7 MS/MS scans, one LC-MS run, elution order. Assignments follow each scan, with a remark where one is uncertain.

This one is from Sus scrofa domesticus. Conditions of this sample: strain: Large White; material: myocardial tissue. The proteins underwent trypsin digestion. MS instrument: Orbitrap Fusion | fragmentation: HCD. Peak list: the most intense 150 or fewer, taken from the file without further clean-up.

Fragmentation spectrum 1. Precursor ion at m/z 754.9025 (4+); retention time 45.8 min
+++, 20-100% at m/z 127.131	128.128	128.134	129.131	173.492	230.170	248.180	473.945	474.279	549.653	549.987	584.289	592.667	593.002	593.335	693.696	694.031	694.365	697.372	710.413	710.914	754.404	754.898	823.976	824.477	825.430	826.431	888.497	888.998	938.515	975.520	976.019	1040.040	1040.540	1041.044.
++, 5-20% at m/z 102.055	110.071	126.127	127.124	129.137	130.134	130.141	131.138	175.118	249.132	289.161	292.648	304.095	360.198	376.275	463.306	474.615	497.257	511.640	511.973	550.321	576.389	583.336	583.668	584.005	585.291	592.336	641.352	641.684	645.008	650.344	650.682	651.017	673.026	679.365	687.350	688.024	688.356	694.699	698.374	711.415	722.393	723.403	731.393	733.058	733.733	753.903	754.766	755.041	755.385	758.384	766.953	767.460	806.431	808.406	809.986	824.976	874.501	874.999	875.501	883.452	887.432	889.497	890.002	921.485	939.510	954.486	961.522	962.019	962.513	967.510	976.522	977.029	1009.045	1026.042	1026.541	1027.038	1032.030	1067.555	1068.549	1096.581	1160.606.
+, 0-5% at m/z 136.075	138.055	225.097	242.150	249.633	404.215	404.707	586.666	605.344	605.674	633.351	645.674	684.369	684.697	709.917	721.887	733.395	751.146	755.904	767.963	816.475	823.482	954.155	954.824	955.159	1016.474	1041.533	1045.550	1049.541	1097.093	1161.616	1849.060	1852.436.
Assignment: unassigned

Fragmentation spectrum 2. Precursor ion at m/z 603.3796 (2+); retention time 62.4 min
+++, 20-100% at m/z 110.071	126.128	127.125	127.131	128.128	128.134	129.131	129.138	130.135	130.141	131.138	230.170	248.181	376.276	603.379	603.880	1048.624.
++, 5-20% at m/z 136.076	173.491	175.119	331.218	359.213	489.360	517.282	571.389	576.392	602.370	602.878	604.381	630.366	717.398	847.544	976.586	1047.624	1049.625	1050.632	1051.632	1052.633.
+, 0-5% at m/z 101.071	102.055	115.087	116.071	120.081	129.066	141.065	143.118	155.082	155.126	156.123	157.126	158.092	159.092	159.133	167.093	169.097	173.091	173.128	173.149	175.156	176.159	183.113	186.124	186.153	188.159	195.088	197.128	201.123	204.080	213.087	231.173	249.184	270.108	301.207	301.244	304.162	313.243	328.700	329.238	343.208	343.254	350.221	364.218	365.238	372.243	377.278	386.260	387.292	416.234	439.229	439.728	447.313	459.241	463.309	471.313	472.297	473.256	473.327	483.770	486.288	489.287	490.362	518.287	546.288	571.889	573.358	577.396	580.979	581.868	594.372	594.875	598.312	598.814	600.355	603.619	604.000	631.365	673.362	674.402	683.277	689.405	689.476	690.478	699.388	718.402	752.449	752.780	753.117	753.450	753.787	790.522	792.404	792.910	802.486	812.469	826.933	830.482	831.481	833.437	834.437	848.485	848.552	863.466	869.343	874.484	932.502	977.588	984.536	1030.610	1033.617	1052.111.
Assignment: [TMT6plex]-EGTLSIK[TMT6plex] (0.90)
Marked peaks:
* 603.38 = precursor++
* 603.88 = precursor++ isotope
* 230.17 = tag ion
* 127.13 = reporter
* 128.13 = reporter
* 129.13 = reporter
* 126.13 = reporter
* 128.13 = reporter
* 129.14 = reporter
* 130.14 = reporter
* 131.14 = reporter
* 127.13 = reporter
* 376.28 = y1+
* 130.14 = reporter
* 604.38 = precursor++ 2nd isotope
* 359.21 = b1+
* 717.40 = b5+
* 576.39 = y3+
* 847.54 = y6+
* 517.28 = b3+
* 630.37 = b4+
* 489.36 = y2+
* 331.22 = a1+
* 602.37 = a4+
* 689.48 = y4+
* 830.48 = b6+
* 231.17 = tag ion isotope
* 377.28 = y1+ isotope
* 594.37 = precursor-H2O++
* 416.23 = b2+
* 699.39 = b5-H2O+
* 718.40 = b5+ isotope
* 689.41 = a5+
* 489.29 = a3+
* 594.88 = precursor-H2O++ isotope
* 812.47 = b6-H2O+
* 631.37 = b4+ isotope
* 577.40 = y3+ isotope
* 102.06 = imm. E
* 848.55 = y6+ isotope
* 802.49 = a6+
* 831.48 = b6+ isotope
* 690.48 = y4+ isotope
* 790.52 = y5+
* 518.29 = b3+ isotope
* 490.36 = y2+ isotope

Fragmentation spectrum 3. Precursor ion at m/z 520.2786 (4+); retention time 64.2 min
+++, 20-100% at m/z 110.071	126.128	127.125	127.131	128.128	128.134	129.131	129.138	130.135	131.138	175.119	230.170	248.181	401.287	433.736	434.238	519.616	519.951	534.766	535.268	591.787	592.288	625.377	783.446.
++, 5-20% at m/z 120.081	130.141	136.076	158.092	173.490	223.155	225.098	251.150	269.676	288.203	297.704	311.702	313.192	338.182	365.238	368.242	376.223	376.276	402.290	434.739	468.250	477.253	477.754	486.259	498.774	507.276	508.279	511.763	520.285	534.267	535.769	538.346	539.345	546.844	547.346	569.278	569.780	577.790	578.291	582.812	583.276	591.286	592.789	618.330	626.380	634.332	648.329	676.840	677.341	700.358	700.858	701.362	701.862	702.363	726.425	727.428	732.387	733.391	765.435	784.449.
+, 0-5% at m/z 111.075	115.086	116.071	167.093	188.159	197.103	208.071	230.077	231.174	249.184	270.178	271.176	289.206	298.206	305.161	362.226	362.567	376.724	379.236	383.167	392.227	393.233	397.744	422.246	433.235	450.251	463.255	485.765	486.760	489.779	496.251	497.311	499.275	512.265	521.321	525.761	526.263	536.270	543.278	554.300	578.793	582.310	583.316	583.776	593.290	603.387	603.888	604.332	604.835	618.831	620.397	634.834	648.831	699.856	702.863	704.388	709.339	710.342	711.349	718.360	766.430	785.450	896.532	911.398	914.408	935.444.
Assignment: [TMT6plex]-RRDEGQELPPEAAAPGR (0.40)
Marked peaks:
* 127.13 = reporter
* 129.13 = reporter
* 128.13 = reporter
* 175.12 = y1+
* 130.14 = reporter
* 126.13 = reporter
* 128.13 = reporter
* 129.14 = reporter
* 131.14 = reporter
* 127.13 = reporter
* 130.14 = reporter
* 520.29 = precursor++++
* 158.09 = y1-NH3+
* 618.33 = y12++
* 618.83 = y12++ isotope
* 704.39 = b10++
* 422.25 = b5++
* 433.24 = y9++
* 554.30 = y11++
* 489.78 = y10++

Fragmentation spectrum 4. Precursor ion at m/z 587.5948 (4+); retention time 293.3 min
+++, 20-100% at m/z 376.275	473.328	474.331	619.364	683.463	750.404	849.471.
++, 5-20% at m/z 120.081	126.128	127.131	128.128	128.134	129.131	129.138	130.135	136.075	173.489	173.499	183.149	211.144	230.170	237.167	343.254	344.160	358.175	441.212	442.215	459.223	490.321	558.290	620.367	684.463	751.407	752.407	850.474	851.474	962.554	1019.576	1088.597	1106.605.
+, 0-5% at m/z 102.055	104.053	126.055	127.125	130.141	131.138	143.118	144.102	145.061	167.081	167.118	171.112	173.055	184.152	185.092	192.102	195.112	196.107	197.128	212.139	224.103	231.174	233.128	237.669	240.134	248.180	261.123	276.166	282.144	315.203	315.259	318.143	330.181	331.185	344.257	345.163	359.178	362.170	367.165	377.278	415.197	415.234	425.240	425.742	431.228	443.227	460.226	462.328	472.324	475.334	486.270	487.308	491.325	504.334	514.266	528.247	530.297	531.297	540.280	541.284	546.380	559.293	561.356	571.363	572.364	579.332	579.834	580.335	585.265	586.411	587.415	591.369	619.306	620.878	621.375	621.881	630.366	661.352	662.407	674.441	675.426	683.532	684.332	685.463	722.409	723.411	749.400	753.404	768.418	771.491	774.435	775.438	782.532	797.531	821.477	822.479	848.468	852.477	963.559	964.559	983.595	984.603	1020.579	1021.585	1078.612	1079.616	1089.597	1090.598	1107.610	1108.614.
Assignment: no confident match
Some peaks fit a peptide that may have been co-isolated: [TMT6plex]-LFEMVLGSPPYTVPLPK[TMT6plex], charge 4, m/z 587.34; its peaks: y1+ 376.28, y2+ 473.33, b2+ 490.32, y3+ 586.41, b3+ 619.36, y4+ 683.46, b4+ 750.40, y5+ 782.53, b5+ 849.47, b6+ 962.55, b7+ 1019.58, b8+ 1106.61

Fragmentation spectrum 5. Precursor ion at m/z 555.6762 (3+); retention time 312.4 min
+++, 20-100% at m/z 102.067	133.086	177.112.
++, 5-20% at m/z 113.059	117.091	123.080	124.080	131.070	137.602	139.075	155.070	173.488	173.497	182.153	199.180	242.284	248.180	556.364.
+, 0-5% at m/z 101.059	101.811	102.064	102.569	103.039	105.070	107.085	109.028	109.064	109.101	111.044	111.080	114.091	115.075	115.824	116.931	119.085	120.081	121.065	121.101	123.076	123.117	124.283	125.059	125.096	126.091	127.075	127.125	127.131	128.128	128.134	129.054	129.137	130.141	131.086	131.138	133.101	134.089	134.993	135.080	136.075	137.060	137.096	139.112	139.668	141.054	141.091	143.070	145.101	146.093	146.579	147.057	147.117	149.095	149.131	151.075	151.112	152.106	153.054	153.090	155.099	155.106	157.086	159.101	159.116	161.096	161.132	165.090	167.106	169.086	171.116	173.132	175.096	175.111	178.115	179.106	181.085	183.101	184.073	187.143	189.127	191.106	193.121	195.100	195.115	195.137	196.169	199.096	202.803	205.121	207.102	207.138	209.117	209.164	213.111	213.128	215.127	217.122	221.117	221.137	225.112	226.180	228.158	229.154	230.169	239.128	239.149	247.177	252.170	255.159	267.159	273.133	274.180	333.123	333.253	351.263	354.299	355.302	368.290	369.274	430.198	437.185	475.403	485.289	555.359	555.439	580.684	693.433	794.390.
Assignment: unknown

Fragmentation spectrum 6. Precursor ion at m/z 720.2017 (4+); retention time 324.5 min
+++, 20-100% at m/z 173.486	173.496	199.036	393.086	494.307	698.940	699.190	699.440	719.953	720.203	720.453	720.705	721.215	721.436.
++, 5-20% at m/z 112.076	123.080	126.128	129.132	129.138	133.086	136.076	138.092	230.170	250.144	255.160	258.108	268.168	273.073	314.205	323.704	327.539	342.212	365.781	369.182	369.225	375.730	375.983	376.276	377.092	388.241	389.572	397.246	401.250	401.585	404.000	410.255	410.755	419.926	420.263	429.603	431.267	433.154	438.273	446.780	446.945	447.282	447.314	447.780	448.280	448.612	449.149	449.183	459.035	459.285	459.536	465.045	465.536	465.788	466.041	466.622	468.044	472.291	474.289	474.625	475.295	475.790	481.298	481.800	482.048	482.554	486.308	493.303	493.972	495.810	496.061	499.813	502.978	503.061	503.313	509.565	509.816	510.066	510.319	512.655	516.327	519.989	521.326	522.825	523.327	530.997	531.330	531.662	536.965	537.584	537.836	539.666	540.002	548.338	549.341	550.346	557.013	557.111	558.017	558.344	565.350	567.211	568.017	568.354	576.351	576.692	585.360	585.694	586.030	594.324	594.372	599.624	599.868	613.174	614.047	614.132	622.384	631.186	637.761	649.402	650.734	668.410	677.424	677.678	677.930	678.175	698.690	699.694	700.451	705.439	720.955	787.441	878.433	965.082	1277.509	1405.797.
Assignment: not identified

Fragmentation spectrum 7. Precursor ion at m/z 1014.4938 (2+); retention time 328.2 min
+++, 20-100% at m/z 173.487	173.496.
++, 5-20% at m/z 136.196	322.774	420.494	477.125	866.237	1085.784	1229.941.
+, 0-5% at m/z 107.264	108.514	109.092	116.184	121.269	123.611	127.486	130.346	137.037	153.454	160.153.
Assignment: no peptide assigned